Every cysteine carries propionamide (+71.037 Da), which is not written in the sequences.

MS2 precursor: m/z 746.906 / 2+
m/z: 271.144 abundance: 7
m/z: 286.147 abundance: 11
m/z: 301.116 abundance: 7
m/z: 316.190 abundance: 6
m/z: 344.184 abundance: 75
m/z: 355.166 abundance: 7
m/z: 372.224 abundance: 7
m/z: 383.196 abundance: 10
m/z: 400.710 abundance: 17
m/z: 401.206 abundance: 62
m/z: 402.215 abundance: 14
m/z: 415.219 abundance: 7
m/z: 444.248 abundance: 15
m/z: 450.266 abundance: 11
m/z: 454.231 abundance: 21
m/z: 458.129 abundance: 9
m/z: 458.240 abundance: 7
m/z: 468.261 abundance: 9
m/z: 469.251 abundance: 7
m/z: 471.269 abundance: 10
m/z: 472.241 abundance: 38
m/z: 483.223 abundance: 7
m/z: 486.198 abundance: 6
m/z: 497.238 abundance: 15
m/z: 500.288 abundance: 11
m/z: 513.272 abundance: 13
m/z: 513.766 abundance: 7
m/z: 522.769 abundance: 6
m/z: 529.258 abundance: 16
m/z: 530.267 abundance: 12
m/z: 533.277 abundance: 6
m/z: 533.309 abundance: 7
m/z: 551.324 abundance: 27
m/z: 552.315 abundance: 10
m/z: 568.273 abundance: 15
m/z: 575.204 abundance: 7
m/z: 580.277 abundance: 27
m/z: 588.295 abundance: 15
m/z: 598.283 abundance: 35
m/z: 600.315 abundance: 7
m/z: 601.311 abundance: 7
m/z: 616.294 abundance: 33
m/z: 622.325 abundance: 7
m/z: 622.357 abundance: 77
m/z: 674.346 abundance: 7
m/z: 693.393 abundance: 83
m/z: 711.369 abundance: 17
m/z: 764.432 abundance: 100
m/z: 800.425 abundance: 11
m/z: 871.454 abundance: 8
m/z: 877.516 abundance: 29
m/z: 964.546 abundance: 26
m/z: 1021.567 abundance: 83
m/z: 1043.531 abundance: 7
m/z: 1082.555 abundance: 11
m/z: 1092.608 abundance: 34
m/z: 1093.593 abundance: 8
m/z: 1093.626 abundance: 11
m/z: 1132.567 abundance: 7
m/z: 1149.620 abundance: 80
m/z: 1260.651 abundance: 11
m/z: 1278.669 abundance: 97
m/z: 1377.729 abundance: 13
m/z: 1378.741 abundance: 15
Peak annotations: no ion series assigned
Sequence: none found
Precursor neutral mass: 1491.797 Da

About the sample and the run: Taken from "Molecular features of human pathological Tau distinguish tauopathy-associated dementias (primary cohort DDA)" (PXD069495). Sampled organism(s): Homo sapiens. The peptides come from proteins digested with trypsin. Spectra were acquired on timsTOF Pro.